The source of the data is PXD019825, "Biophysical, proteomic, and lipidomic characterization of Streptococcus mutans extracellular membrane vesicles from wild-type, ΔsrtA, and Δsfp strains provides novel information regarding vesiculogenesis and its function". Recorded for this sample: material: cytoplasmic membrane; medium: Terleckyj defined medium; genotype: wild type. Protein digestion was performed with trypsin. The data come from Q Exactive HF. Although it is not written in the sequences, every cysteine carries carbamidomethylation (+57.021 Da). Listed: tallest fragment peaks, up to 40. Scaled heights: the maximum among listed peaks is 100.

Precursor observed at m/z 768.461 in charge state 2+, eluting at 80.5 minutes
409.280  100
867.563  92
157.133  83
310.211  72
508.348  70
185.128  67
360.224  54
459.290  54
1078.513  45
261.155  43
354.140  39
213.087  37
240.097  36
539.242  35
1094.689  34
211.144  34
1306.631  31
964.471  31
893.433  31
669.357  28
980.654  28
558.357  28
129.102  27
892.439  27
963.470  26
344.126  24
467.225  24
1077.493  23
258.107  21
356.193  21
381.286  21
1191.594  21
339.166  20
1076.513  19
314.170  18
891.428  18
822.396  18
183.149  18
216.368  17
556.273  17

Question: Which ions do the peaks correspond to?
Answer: y2 +NK (261.16) | y3 +V (360.22) | y4 +V (459.29) | y5 +V (558.36) | y8 +VPI (867.56) | y9 +L (980.65) | y10 +N (1094.69) | b2 +AL (185.13) | b3 +E (314.17) | b5 +QN (556.27) | b6 +L (669.36) | y1-H2O (129.10) | b5-NH3 (539.24) | a2 (157.13) | int(PI-CO) (183.15) | int(PI) (211.14) | int(EQ-H2O) (240.10) | int(EQ) (258.11) | int(LVP) (310.21) | int(QNL) (356.19) | int(VPIV) (409.28) | int(PIVVV) (508.35)

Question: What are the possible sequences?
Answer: ALEQNLVPIVVVNK
Confidence: secure, 99%

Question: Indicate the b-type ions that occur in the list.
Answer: b2, b3, b5 and b6.